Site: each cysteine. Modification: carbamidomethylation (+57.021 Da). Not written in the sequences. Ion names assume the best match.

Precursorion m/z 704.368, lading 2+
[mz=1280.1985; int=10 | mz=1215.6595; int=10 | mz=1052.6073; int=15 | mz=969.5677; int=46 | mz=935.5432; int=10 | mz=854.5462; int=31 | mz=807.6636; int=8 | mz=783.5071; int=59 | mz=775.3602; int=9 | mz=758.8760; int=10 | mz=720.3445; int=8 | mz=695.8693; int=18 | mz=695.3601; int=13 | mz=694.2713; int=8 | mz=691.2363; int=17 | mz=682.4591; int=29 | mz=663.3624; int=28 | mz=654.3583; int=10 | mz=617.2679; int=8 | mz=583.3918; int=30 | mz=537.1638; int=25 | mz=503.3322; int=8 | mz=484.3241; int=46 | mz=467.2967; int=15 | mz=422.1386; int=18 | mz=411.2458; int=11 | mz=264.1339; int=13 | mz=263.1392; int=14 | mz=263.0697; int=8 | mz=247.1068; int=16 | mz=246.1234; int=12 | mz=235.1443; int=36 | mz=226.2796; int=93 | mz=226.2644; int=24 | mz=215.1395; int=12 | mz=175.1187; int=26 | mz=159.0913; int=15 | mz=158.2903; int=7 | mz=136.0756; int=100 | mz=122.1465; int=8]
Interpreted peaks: y1 +R = 175.12, y4 +PVL = 484.32, y5 +V = 583.39, y6 +V = 682.46, y7 +T = 783.51, y8 +A = 854.55, y9 +D = 969.57, y4-NH3 = 467.30, y10-CH4SO = 1052.61, b3-NH3 = 422.14, b4-NH3 = 537.16, a2 = 264.13, precursor-H2O 2+ = 695.36, internal-M(ox)D = 263.07, imm. Y = 136.08
Hits:
1. QYM(ox)DATVVPVLR	99%
Monoisotopic mass: 1406.7228 Da
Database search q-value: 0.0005
From protein: Guanylate kinase 1 (CHLRE_08g377350v5, A0A2K3DHS7)
Position in protein: 1036-1047
Neutral mass: 1406.721 Da

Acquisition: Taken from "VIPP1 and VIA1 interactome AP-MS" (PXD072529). Species listed for the study: Synechocystis sp. PCC 6803 and Chlamydomonas reinhardtii. Sample details: extract: co-immunoprecipitation eluate, in-gel trypsin digest. The proteins were cleaved with trypsin. The experiment used HCD for fragmentation.